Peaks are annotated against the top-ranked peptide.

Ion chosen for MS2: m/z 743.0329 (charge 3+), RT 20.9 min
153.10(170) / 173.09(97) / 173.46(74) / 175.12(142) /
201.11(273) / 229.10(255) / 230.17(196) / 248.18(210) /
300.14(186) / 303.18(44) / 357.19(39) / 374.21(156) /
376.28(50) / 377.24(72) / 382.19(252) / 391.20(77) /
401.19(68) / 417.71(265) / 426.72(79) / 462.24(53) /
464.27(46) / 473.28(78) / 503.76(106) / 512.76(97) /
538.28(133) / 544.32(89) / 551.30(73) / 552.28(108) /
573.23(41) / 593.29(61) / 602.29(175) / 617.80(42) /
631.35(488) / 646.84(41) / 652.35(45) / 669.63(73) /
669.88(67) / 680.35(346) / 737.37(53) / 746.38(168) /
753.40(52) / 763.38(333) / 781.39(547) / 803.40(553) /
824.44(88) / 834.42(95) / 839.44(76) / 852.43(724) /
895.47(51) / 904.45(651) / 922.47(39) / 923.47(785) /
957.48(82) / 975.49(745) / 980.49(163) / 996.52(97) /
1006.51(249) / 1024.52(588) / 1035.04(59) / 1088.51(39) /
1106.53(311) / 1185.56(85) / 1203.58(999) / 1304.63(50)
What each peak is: {"173.09": "int(TA)", "175.12": "y1", "201.11": "int(PM-CO)", "229.10": "int(PM)", "230.17": "cleaved tag", "300.14": "int(PMA)", "303.18": "y2", "357.19": "y3-NH3", "374.21": "y3", "377.24": "b1", "401.19": "int(ATPM)", "464.27": "b2", "473.28": "y4", "544.32": "y5", "551.30": "b3", "573.23": "int(PMATGD)", "593.29": "y12-H2O^2", "602.29": "y12^2", "631.35": "y6", "652.35": "a4", "680.35": "b4", "746.38": "y7", "753.40": "a5", "763.38": "b5-H2O", "781.39": "b5", "803.40": "y8", "824.44": "a6", "834.42": "b6-H2O", "852.43": "b6", "895.47": "a7", "904.45": "y9", "923.47": "b7", "957.48": "y10-H2O", "975.49": "y10", "996.52": "a8", "1006.51": "b8-H2O", "1024.52": "b8", "1088.51": "y11-H2O", "1106.53": "y11", "1185.56": "y12-H2O", "1203.58": "y12", "1304.63": "y13"}
ID: (tmt)-FSSETAATPMATGDSAVAQR
Reliability: firm, 99%
PTMs: a TMT 6/10/11-plex tag on the N-terminus
Chemical formula: C90[13C]4H152N25[15N]O34S
Calculated mass: 2226.0790 Da
Precursor mass error: -0.9 ppm
Matched intensity: 82%
Bond coverage: 19 of 19
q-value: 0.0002
Order not fixed by the main ion series: none

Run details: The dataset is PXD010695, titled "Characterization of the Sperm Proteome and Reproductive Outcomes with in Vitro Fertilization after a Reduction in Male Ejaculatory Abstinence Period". The sample analysed here came from Homo sapiens. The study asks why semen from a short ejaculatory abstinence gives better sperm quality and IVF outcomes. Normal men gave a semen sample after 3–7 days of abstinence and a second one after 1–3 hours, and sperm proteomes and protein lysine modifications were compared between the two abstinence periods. Sample details: material: sperm from semen; clinical group: normal. Peptides were produced with trypsin as the protease. Spectra were acquired by HCD fragmentation; the instrument was Orbitrap Fusion.